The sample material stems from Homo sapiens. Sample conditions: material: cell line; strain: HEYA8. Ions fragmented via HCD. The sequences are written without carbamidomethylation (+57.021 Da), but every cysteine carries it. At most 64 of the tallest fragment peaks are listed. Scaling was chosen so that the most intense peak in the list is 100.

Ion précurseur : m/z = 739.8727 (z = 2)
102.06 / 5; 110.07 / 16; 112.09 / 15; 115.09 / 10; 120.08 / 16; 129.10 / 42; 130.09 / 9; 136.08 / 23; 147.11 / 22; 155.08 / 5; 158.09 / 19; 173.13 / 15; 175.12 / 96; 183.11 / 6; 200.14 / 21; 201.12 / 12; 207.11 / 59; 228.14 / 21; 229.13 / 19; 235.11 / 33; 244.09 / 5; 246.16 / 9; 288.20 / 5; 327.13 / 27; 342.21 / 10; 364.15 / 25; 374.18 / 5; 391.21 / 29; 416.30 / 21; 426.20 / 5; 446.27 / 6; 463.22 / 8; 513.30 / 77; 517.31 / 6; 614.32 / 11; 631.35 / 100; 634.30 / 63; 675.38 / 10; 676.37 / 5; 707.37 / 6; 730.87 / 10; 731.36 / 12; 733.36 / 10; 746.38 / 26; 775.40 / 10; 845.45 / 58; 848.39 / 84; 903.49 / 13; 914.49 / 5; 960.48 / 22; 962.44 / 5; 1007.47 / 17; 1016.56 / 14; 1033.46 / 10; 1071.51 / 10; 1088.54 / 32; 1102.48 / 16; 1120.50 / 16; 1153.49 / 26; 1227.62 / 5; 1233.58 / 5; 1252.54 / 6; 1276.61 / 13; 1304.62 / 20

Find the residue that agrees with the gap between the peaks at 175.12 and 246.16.
The gap amounts to 71.04; the matching residue is alanine (A) at residue mass 71.04.

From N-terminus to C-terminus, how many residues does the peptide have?
13 amino acid residues.

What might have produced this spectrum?
SFRQDVDNASLAR [0.99]

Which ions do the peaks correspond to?
631.35: y(6) | 175.12: y(1) | 848.39: b(7) | 634.30: b(5) | 207.11: a(2) | 845.45: y(8) | 235.11: b(2) | 1088.54: y(10) | 391.21: b(3) | 746.38: y(7) | 960.48: y(9) | 1304.62: b(12) | 229.13: y(2)-NH3 | 158.09: y(1)-NH3 | 1102.48: b(10)-H2O | 120.08: immonium F | 1120.50: b(10) | 112.09: immonium R-NH3 | 173.13: int SL-CO | 201.12: int SL | 731.36: p-NH3 2+ | 614.32: y(6)-NH3 | 733.36: b(6) | 1033.46: b(9) | 1071.51: y(10)-NH3 | 342.21: y(3)-NH3 | 730.87: p-H2O 2+ | 246.16: y(2) | 183.11: int SL-H2O | 517.31: y(5) | 446.27: y(4) | 962.44: b(8) | 1227.62: y(11)-NH3 | 374.18: b(3)-NH3 | 1233.58: b(11) | 244.09: int QD

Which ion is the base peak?
mz=631.35; ion=y(6); description=the last 6 residues (NASLAR), charge 1+

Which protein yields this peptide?
Vimentin (VIM, P08670), residues 205 to 217.

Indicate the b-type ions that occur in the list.
b2, b3, b5, b6, b7, b8, b9, b10, b11 and b12.